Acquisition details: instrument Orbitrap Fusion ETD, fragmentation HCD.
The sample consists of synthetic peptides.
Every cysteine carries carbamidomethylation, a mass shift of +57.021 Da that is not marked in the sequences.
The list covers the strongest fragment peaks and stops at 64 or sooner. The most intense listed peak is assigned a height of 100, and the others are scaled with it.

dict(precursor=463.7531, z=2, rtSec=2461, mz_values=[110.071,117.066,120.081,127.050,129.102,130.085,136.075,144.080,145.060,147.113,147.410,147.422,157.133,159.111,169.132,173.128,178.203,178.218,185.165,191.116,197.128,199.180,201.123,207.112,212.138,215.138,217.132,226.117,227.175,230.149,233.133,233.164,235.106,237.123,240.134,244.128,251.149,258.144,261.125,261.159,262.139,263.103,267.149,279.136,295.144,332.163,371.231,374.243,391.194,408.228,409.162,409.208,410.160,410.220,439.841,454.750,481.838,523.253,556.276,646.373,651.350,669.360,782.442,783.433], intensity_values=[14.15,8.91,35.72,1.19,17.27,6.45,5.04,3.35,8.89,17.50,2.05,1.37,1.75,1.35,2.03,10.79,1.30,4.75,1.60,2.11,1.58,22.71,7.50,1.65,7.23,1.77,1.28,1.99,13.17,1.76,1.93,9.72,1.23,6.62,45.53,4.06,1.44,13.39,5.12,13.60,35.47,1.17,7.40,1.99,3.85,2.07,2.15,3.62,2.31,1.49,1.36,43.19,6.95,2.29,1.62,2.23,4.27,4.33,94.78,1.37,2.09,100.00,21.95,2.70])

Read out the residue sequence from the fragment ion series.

The precursor has m/z 463.7531 and charge 2+, which gives a neutral mass of 925.492 Da.

The y series is read from the C-terminus and starts from water plus a proton (19.018):
y1 147.113: +128.095 = K
y2 262.139: +115.026 = D
y3 409.208: +147.069 = F
y4 556.276: +147.068 = F
y5 669.360: +113.084 = L/I
y6 782.442: +113.082 = L/I
From the last y ion up to MH+: 144.06 = perhaps G + S (order unknown)

Here is the b series, read from the N-terminus and starting from a proton (1.007):
b2 145.060: +144.053 = perhaps G + S (order unknown)
b3 258.144: +113.084 = L/I
b4 371.231: +113.087 = L/I

Sequence with mass gaps: {144.053}LLFFDK. Read L as L or I.

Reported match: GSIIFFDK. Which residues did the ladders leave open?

144.053: GS, 144.053 by calculation
Its calculated mass is 925.491 Da, and the precursor gives 925.492.

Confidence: very strong, 99%
Fragment annotation:
* 669.360 = y5
* 556.276 = y4
* 240.134 = b3-H2O
* 409.208 = y3
* 120.081 = imm F
* 262.139 = y2
* 199.180 = int. II-CO
* 782.442 = y6
* 147.113 = y1
* 129.102 = y1-H2O
* 261.159 = int. IF
* 258.144 = b3
* 227.175 = int. II
* 173.128 = int. SI-CO
* 233.164 = int. IF-CO
* 117.066 = a2
* 145.060 = b2
* 201.123 = int. SI
* 267.149 = int. FF-CO
* 130.085 = y1-NH3
* 523.253 = int. IFFD
* 244.128 = y2-H2O
* 295.144 = int. FF
* 374.243 = int. IIF
* 783.433 = y6 iso1
* 391.194 = y3-H2O
* 454.750 = precursor-H2O²⁺
* 371.231 = b4
* 651.350 = y5-H2O
* 230.149 = a3
* 408.228 = int. IFF
* 235.106 = int. FD-CO
* 127.050 = b2-H2O
* 263.103 = int. FD